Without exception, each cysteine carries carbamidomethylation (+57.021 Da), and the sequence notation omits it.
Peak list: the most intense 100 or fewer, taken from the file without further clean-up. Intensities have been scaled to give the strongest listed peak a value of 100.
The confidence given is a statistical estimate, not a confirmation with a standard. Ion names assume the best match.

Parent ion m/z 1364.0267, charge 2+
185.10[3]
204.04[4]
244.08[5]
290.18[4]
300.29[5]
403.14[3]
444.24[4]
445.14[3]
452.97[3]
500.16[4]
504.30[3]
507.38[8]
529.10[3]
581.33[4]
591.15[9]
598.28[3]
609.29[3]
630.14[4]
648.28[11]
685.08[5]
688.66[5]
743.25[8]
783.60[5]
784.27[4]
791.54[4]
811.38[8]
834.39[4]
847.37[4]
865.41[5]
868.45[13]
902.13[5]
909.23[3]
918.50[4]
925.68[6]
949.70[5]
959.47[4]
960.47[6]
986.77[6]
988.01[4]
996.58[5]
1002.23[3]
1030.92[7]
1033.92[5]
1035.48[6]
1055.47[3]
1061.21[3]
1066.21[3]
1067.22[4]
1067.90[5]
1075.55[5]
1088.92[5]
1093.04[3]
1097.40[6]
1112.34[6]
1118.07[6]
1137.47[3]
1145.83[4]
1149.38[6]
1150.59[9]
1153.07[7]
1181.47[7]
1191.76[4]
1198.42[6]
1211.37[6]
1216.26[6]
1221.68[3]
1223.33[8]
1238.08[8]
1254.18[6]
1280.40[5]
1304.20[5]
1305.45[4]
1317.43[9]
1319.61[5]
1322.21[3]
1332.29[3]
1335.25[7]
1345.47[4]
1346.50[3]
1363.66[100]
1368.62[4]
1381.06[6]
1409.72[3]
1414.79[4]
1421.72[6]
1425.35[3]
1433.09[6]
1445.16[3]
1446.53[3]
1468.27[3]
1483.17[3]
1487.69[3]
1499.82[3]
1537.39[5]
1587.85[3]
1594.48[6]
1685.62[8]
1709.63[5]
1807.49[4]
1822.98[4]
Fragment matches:
185.10,y1 +R[Label:13C(6)15N(4)]
300.29,y2 +D
444.24,y4 +GS
591.15,y5 +F
648.28,y6 +G
811.38,y7 +Y
868.45,y8 +G
1097.40,y10 +ND
1317.43,y12 +GY
1594.48,y14 +YN
1709.63,y15 +D
630.14,y6-H2O
598.28,a7
Interpretation: GAYGGGYGGYDDYNGYNDGYGFGSDR[Label:13C(6)15N(4)]
Match confidence: 90%
Alternative assignments: none close
Monoisotopic mass: 2726.0457 Da; Share of listed intensity explained: 15%; Backbone bonds with an ion: 11 of 25; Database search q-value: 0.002; Order not shown by the fragments: G1-D11, Y13-N14, G15-Y16, N17-D18, G23-S24

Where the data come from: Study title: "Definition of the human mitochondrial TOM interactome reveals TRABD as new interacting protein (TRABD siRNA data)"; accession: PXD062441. Sample from Homo sapiens. Sample details: strain: HEK293 Flp-In T-REx; material: whole cell lysate; medium: SILAC DMEM high glucose with 10% dialyzed FBS; time: 72 h after siRNA transfection; silac mix: TRABD siRNA versus non-targeting siRNA. Digestion was done with trypsin. Peptides were fragmented with HCD and the spectra were recorded on Orbitrap Ascend. MS2 resolution: low (0.5 m/z tolerance).